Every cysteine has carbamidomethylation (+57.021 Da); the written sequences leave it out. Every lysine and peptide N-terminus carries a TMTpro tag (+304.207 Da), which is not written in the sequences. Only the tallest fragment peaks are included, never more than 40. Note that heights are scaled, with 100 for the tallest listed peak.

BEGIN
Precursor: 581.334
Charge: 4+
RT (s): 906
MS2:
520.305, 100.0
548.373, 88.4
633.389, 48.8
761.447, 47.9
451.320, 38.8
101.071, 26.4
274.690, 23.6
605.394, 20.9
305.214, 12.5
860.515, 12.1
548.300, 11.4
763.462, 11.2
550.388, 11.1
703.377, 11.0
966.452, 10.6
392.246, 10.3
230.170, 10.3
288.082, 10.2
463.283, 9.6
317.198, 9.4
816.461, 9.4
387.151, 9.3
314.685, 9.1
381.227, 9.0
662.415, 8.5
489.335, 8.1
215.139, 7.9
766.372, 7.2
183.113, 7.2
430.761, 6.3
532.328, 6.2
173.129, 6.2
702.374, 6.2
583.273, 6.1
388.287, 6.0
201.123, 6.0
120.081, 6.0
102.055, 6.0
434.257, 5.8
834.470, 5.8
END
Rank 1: SAGIQVVGDDLTVTNPK (0.99)
Modified residues: only the fixed ones
Monoisotopic mass: 2321.3088 Da
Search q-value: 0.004
Source protein: Alpha-enolase (Eno1, P17182)
Peptide ends: one end was not made by the enzyme
Assignments: 520.305 -> b3, 548.373 -> y2, 633.389 -> b4, 761.447 -> b5, 451.320 -> y1, 101.071 -> immonium Q, 274.690 -> y2^2, 605.394 -> a4, 305.214 -> whole tag, 860.515 -> b6, 763.462 -> y4, 392.246 -> b1, 288.082 -> int(GDD), 463.283 -> b2, 387.151 -> int(VGDD), 662.415 -> y3, 215.139 -> int(LT), 183.113 -> int(TV-18), 173.129 -> int(TV-28), 201.123 -> int(TV)

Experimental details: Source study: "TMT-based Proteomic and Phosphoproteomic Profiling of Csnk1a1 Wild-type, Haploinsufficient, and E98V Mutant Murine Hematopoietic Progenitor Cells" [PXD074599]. Species of origin: Mus musculus. Sample details: material: hematopoietic progenitor cells; extract: total proteome; mixed genotypes: Csnk1a1 wild type, heterozygous floxed, haploinsufficient, E98V mutant; fraction: 28. Digest: trypsin. The peptide ions were fragmented by HCD; the mass spectrometer was Orbitrap Exploris 480.